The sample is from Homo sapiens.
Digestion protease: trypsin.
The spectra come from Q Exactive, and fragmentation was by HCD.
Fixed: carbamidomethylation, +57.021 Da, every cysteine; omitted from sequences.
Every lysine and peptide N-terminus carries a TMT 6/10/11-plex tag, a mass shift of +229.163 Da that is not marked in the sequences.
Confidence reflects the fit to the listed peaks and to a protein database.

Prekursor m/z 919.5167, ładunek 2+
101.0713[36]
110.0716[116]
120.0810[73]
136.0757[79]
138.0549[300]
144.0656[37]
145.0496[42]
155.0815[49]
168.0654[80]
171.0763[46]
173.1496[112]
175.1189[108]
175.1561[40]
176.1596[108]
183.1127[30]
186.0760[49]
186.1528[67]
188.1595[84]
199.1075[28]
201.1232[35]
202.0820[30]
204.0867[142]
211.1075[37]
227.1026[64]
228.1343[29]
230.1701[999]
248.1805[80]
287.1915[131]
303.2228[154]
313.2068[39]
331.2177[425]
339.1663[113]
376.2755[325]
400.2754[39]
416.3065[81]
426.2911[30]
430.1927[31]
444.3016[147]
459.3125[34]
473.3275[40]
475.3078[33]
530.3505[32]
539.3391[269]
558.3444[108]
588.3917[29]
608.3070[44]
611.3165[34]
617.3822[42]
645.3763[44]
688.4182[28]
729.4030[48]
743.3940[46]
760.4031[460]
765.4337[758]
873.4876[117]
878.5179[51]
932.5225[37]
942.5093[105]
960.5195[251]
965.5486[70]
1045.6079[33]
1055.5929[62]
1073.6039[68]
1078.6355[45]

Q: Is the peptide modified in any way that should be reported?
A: Nope.

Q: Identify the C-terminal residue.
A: Lysine, K.

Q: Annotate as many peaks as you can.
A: imm. Y at 136.08 | int. IS-H2O at 183.11 | int. PE-CO at 199.11 | int. IS at 201.12 | int. NS at 202.08 | int. PE at 227.10 | int. IN at 228.13 | intact tag at 230.17 | a1 at 303.22 | b1 at 331.22 | y1 at 376.28 | a2 at 416.31 | b2-H2O at 426.29 | int. INSD at 430.19 | b2 at 444.30 | a3 at 530.35 | y2 at 539.34 | b3 at 558.34 | a4 at 617.38 | b4 at 645.38 | b5 at 760.40 | y4 at 765.43 | b6 at 873.49 | y5 at 878.52 | a7 at 932.52 | b7-H2O at 942.51 | b7 at 960.52 | y6 at 965.55 | a8 at 1045.61 | b8-H2O at 1055.59 | b8 at 1073.60 | y7 at 1078.64

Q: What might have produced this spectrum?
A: TINSDISIPEYK (prob. 99%)

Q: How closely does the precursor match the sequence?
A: The calculated m/z comes out at 919.5192, for an error of -2.7 ppm.

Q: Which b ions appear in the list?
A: b1, b2, b3, b4, b5, b6, b7 and b8.